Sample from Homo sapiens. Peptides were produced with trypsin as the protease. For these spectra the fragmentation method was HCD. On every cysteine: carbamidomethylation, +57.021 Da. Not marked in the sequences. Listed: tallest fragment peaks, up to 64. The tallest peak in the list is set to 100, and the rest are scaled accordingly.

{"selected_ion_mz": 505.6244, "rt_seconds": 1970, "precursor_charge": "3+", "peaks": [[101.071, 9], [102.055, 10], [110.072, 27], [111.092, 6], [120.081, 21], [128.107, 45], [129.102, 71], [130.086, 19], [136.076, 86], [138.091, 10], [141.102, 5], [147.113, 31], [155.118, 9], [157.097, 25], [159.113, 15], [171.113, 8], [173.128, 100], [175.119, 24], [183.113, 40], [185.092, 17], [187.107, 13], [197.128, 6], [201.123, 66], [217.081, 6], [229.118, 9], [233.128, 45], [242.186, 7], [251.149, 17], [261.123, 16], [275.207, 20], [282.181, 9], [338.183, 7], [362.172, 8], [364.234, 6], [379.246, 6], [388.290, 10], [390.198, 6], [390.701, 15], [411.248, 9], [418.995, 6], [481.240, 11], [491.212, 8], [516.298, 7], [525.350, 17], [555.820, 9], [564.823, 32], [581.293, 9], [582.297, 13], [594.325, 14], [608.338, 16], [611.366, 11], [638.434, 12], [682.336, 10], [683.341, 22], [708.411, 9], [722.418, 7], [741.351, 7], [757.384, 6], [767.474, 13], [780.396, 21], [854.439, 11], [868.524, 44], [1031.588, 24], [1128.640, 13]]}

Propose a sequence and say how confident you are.
VTVSPYTEIHLKK (very strong, 99%)

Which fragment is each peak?
a2	173.13
Imm-Y	136.08
y1-H2O	129.10
b2	201.12
internal-PY-CO	233.13
y7	868.52
b2-H2O	183.11
y9^2	564.82
y1	147.11
Imm-H	110.07
internal-SP-CO	157.10
y8	1031.59
y2	275.21
y1-NH3	130.09
y4	525.35
internal-SP	185.09
internal-IH	251.15
internal-PY	261.12
y10^2	608.34
internal-VS-CO	159.11
y6	767.47
y9	1128.64
internal-VS	187.11
y5	638.43
internal-TEIH	481.24
Imm-E	102.06
y3	388.29
b3-H2O	282.18
y9-H2O^2	555.82
internal-PYTE	491.21
internal-PYT	362.17
y8^2	516.30
internal-PYTEIH	741.35
internal-LK	242.19
internal-IHL	364.23
internal-HLK	379.25

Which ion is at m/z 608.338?
Peak at m/z 608.338, assigned y10^2: the last 10 residues (SPYTEIHLKK), charge 2+.

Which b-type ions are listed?
b2.

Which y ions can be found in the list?
y1, y2, y3, y4, y5, y6, y7, y8, y9 and y10.

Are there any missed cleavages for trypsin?
Yes: after K12 (1 in all).